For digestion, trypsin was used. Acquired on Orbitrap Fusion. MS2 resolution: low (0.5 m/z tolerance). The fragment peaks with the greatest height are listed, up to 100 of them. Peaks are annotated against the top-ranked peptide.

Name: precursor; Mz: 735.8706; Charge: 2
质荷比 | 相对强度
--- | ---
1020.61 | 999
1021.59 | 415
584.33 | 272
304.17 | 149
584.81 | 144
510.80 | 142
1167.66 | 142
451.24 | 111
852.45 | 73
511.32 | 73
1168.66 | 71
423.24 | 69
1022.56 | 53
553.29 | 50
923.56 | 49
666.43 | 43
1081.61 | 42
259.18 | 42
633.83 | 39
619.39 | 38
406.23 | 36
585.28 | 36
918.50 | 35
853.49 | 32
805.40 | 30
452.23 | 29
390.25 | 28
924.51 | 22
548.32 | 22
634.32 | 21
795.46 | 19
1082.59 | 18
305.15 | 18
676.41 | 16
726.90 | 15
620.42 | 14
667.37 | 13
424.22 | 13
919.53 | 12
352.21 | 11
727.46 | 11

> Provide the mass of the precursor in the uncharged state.
1469.727 Da, the result of (m/z minus 1.00728) times 2.

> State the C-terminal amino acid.
Arginine [R].

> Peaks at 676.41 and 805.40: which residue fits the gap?
Peak-to-peak difference 128.99; matches glutamate (E), residue mass 129.04.

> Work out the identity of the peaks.
y4 = 390.25; y5 = 553.29; y6 = 666.43; y8 = 852.45; y9 = 923.56; y10 = 1020.61; y10 2+ = 510.80; y11 = 1167.66; y11 2+ = 584.33; y12 2+ = 633.83; b3 = 304.17; b4 = 451.24; b5 = 548.32; b6 = 619.39; b7 = 676.41; b8 = 805.40; b9 = 918.50; b10 = 1081.61; y2-NH3 = 259.18; a4 = 423.24; b4 M+1 = 452.23; b6 M+1 = 620.42; y6 M+1 = 667.37; y8 M+1 = 853.49; b9 M+1 = 919.53; y9 M+1 = 924.51; y10 M+1 = 1021.59; b10 M+1 = 1082.59; y11 M+1 = 1168.66

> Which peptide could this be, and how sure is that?
  GFVFPAGEIYGGTR - confident

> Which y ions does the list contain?
y4, y5, y6, y8, y9, y10, y11 and y12.

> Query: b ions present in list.
b3, b4, b5, b6, b7, b8, b9 and b10.

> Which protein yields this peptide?
Glycine--tRNA ligase (glyQS, Q8G7W9, Bifidobacterium longum), residues 17 to 30.

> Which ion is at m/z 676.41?
m/z: 676.41 | Ion: b7 | Description: the first 7 residues (GFVFPAG), charge 1+